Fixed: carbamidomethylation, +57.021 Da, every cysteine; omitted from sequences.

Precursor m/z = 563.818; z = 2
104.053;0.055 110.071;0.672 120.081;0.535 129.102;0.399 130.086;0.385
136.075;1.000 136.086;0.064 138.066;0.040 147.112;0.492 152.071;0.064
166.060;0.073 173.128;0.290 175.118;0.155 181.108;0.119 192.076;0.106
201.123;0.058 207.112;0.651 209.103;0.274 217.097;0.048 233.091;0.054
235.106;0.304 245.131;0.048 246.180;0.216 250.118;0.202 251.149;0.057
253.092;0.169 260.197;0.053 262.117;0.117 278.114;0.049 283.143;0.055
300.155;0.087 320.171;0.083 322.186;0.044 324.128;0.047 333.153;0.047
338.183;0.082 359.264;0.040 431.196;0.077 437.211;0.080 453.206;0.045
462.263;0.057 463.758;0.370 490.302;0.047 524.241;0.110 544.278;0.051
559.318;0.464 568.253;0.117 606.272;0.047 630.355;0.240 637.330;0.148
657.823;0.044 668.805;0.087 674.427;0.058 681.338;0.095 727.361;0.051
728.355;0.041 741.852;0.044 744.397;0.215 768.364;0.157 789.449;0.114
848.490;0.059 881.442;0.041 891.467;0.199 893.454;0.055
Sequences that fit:
  SLHDAIMIVK: very strong
Modified residues: none
Molecular formula: C50H87N13O14S
Calculated monoisotopic mass: 1125.6216 Da
Observed mass: 1125.621 Da
Stretches of unproven order: S1-L2
Ions assigned: Imm-H = 110.071 | y1 = 147.112 | y1-H2O = 129.102 | y1-NH3 = 130.086 | y8++ = 463.758 | a2 = 173.128 | y2 = 246.180 | b7 = 768.364 | b6 = 637.330 | y7 = 789.449 | b5 = 524.241 | int DAI = 300.155 | b3-H2O = 320.171 | b3 = 338.183 | int LHDA = 437.211 | int DAIM = 431.196 | b2 = 201.123 | y6 = 674.427 | Imm-M = 104.053 | y4 = 490.302 | int HDA = 324.128 | b4 = 453.206 | b8 = 881.442 | y3 = 359.264

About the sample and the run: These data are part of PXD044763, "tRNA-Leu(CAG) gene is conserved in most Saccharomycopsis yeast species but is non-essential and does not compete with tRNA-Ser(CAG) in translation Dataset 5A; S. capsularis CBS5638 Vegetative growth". The origin of the sample is Saccharomycopsis capsularis. Experimental condition: strain: CBS5638; material: cells; time: 3 days (vegetative growth); medium: YPD agar. Digestion: trypsin. Recorded with HCD fragmentation (instrument: Q Exactive).